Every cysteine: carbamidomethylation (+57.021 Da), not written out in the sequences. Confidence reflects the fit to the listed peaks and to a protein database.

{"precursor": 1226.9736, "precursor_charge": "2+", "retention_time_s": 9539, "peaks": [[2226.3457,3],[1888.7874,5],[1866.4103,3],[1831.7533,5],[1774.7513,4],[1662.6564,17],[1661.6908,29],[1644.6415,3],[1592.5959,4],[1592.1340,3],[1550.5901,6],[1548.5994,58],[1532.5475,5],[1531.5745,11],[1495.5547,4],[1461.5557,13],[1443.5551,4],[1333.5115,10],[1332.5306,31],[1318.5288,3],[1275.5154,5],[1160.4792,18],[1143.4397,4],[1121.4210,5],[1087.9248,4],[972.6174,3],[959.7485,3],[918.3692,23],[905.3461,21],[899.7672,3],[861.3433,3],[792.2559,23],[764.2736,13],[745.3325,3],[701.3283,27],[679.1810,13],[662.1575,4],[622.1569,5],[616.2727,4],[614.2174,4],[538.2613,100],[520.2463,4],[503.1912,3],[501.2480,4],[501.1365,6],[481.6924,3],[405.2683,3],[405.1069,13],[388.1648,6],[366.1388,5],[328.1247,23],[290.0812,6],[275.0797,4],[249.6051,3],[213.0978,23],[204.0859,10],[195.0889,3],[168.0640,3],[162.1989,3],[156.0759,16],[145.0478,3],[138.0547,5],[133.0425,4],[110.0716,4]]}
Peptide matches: {"CEDCGGLLSEGDNQGCYPLDGH": "firm"}
Chemical formula: C97H145N29O40S3; Monoisotopic mass: 2451.9366 Da; Precursor mass error: -1.6 ppm; Explained intensity: 79%; Organism: Homo sapiens; Precursor neutral mass: 2451.933 Da; Order not shown by the fragments: C1-E2, N13-Q14, P18-L19
Explained peaks:
mz,ion
538.2613,y5
1548.5994,y14
1332.5306,y12
1661.6908,y15
701.3283,y6
792.2559,b7
328.1247,y3
213.0978,y2
918.3692,y8
905.3461,b8
1160.4792,y10
156.0759,y1
405.1069,b3
764.2736,a7
1461.5557,y13
679.1810,b6
1531.5745,y14-NH3
290.0812,b2
388.1648,internal-CGGL
1888.7874,y18
1275.5154,y11
1121.4210,b10
622.1569,b5
1774.7513,y16
520.2463,y5-H2O
1592.5959,b15
133.0425,a1
275.0797,internal-CGG
110.0716,imm H
1143.4397,y10-NH3
1443.5551,y13-H2O
861.3433,y7
1644.6415,y15-NH3
195.0889,y2-H2O

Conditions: Organism(s): Homo sapiens. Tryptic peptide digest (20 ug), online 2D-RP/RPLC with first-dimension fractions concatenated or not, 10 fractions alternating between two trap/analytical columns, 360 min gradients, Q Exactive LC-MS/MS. The sample: fraction: 06. For these spectra the fragmentation method was HCD.